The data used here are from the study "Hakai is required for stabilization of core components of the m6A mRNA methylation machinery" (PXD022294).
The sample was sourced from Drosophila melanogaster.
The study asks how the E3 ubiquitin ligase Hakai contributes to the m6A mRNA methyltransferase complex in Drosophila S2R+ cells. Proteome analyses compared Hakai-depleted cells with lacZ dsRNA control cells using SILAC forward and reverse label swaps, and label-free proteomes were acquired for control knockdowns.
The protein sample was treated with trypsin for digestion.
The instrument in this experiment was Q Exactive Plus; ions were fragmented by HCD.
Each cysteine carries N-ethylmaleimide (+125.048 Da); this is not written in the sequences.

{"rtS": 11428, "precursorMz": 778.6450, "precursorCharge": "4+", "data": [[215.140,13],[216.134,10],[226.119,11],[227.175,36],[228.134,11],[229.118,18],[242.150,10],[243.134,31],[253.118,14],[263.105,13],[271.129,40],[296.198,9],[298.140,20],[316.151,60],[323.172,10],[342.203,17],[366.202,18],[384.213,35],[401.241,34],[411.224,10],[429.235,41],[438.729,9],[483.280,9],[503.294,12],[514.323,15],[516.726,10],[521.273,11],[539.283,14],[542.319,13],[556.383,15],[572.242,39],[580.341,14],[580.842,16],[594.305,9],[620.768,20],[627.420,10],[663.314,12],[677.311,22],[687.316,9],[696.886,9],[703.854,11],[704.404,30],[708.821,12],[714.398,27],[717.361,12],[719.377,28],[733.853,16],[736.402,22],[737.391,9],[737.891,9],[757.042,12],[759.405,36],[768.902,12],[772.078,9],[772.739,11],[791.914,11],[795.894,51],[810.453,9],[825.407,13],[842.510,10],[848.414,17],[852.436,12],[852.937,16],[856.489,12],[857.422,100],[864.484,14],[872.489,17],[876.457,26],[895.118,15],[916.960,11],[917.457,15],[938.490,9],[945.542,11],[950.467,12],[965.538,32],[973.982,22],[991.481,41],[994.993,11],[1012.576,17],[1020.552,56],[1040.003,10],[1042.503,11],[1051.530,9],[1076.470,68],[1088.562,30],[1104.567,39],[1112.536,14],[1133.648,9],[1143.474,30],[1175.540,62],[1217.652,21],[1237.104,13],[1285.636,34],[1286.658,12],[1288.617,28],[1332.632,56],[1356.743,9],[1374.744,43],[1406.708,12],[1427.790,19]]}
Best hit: LSDILPPFEHDEYQPLLLDGDGSGTVRK
How sure: 90%
Competing matches: nothing close
Calculated monoisotopic mass: 3110.5560 Da
Explained intensity: 28%
Cleavages seen: 10 of 27
Source protein: Polynucleotide 5'-hydroxyl-kinase NOL9 (CG8414, A1ZA92)
Location: 243-270
Protein's organism: Drosophila melanogaster
Measured neutral mass: 3110.551 Da
Peaks accounted for: y23+++ 857.422 | b3+ 316.151 | b4+ 429.235 | y10+ 991.481 | y11+ 1104.567 | a4+ 401.241 | y23++ 1285.636 | y7+ 704.404 | y14++ 714.398 | y9+ 876.457 | y12+ 1217.652 | b3-H2O+ 298.140 | y14+ 1427.790 | internal DIL 342.203 | y24+++ 895.118 | a5+ 514.323 | b5+ 542.319 | y22++ 1237.104 | b4-H2O+ 411.224 | y9++ 438.729